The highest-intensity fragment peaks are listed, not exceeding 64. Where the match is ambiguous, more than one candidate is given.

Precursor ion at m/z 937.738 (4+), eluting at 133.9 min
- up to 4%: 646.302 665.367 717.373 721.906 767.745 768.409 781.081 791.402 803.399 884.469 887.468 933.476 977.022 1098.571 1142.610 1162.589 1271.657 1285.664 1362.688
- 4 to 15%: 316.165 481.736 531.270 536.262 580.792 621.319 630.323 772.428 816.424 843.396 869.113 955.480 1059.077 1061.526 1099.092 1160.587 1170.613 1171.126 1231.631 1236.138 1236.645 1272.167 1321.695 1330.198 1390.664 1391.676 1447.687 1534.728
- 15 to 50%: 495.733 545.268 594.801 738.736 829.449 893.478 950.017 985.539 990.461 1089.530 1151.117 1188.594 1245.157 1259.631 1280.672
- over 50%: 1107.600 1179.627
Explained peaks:
665.367: y(13)^2
721.906: y(14)^2 +I
772.428: y(15)^2 +T
829.449: y(16)^2 +N
893.478: y(17)^2 +Q
950.017: y(18)^2 +L
985.539: y(19)^2 +A
1059.077: y(20)^2 +F
1107.600: y(21)^2 +P
738.736: y(21)^3
1151.117: y(22)^2 +S
767.745: y(22)^3
1179.627: y(23)^2 +G
1245.157: y(24)^2 +M
1280.672: y(25)^2 +A
1330.198: y(26)^2 +V
843.396: b(8)
990.461: b(9) +F
495.733: b(9)^2
1089.530: b(10) +V
545.268: b(10)^2
1188.594: b(11) +V
594.801: b(11)^2
1259.631: b(12) +A
630.323: b(12)^2
1390.664: b(13) +M
1447.687: b(14) +G
1534.728: b(15) +S
768.409: y(7)-17
884.469: y(17)-18^2
977.022: y(19)-17^2
1099.092: y(21)-17^2
1142.610: y(22)-17^2
1236.138: y(24)-18^2
1236.645: y(24)-17^2
1271.657: y(25)-18^2
1321.695: y(26)-17^2
536.262: b(10)-18^2
621.319: b(12)-18^2
1231.631: a(12)
1362.688: a(13)
933.476: precursor-17^4
316.165: internal-PFA
1272.167: y(25)-18^2 M+1
1391.676: b(13) M+1
Best candidate: SADVRQGEFVVAMGSPFALQNTITSGIVSSAQRPAR
Reliability: probable, 90%
Runners-up: nothing close
Calculated mass: 3746.9162 Da; Explained intensity: 87%; Measured neutral mass: 3746.923 Da; Order not shown by the fragments: S1-E8, T24-R36

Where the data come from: Organisms in this study: Homo sapiens and Mus musculus. The peptides come from proteins digested with trypsin. Instrument = Q Exactive.